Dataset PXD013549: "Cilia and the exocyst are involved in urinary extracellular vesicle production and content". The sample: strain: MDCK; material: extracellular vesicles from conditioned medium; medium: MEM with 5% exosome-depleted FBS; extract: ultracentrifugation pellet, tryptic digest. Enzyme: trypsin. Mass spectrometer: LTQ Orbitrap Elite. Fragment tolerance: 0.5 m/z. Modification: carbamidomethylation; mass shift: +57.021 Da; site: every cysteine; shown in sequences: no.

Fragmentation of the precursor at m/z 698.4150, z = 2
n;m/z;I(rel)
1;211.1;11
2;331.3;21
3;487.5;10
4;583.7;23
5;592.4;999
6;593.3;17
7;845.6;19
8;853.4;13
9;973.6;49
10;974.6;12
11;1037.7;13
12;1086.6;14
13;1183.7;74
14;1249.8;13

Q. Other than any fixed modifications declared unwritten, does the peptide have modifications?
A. No, nothing to report.

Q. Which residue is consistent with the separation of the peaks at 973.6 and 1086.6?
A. A gap of 113.0 fits leucine or isoleucine (L/I), residue mass 113.1.

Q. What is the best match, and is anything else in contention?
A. LVPIQDTQAVAIK, probability 99%

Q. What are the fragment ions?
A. 331.3 y3, 583.7 y11-H2O²⁺, 592.4 y11²⁺, 973.6 y9, 974.6 y9 13C, 1086.6 y10, 1183.7 y11, 1249.8 b12

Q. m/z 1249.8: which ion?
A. Ion b12 is the peak at m/z 1249.8: the first 12 residues (LVPIQDTQAVAI), charge 1+.